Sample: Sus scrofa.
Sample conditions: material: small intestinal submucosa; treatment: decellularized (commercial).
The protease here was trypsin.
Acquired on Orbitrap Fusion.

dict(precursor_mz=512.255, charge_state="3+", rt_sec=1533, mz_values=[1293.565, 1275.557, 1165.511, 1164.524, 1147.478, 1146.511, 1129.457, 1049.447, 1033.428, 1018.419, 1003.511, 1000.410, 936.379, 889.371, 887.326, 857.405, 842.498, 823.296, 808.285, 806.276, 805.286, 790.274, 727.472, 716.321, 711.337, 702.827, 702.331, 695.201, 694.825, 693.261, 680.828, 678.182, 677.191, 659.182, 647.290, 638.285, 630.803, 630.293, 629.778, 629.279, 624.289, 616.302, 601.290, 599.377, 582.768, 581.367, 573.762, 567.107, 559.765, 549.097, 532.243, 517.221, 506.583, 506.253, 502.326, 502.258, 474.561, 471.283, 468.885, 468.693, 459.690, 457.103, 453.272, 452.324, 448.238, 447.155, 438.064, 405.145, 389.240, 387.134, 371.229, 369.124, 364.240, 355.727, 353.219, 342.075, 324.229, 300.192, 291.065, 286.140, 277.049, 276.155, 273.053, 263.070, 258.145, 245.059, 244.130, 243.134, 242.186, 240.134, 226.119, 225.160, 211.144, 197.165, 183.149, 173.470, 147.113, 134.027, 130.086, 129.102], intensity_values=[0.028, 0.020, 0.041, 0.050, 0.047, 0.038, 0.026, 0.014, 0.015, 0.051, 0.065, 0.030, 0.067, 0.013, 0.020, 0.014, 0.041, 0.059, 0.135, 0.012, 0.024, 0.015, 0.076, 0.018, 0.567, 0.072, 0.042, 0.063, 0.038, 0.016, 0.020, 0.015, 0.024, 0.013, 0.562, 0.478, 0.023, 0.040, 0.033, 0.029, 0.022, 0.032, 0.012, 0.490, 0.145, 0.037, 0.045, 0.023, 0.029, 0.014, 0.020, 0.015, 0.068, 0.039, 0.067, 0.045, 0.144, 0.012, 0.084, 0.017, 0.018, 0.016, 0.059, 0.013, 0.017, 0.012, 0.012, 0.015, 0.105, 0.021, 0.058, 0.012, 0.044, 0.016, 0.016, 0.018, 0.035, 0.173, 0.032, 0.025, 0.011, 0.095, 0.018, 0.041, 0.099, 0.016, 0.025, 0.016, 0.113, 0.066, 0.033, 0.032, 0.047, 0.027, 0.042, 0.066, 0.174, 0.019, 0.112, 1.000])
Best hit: LKEC(cm)C(cm)DKPLLEK (prob. 0.99)
Formula: C65H111N15O23S2
Monoisotopic mass: 1533.7419 Da
Bonds covered: 11 of 11
Measured neutral mass: 1533.743 Da
Order taken from the database: none
Ions assigned:
m/z 129.102: y1-H2O
m/z 130.086: y1-NH3
m/z 147.113: y1
m/z 183.149: internal PL-CO
m/z 211.144: internal PL
m/z 225.160: b2-NH3
m/z 242.186: b2
m/z 243.134: internal LE
m/z 244.130: internal DK
m/z 258.145: y2-H2O
m/z 263.070: internal EC(cm)-CO
m/z 273.053: internal EC(cm)-H2O
m/z 276.155: y2
m/z 277.049: internal C(cm)D
m/z 291.065: internal EC(cm)
m/z 300.192: y5^2+
m/z 324.229: internal PLL
m/z 353.219: b3-H2O
m/z 355.727: y6-NH3^2+
m/z 364.240: y6^2+
m/z 371.229: b3
m/z 389.240: y3
m/z 405.145: internal C(cm)DK
m/z 438.064: internal C(cm)C(cm)D
m/z 452.324: internal KPLL
m/z 453.272: internal PLLE
m/z 459.690: b7-H2O^2+
m/z 468.693: b7^2+
m/z 474.561: y11^3+
m/z 502.258: y8^2+
m/z 502.326: y4
m/z 506.253: prec-H2O^3+
m/z 506.583: prec-NH3^3+
m/z 517.221: b8^2+
m/z 532.243: b4
m/z 567.107: internal EC(cm)C(cm)D
m/z 573.762: b9^2+
m/z 581.367: y5-H2O
m/z 582.768: y9^2+
m/z 599.377: y5
m/z 638.285: y10-H2O^2+
m/z 647.290: y10^2+
m/z 693.261: b5
m/z 694.825: b11^2+
m/z 702.331: y11-H2O^2+
m/z 702.827: y11-NH3^2+
m/z 711.337: y11^2+
m/z 727.472: y6
m/z 790.274: b6-H2O
m/z 808.285: b6
m/z 842.498: y7
m/z 936.379: b7
m/z 1003.511: y8
m/z 1033.428: b8
m/z 1146.511: b9
m/z 1164.524: y9
m/z 1275.557: y10-H2O
m/z 1293.565: y10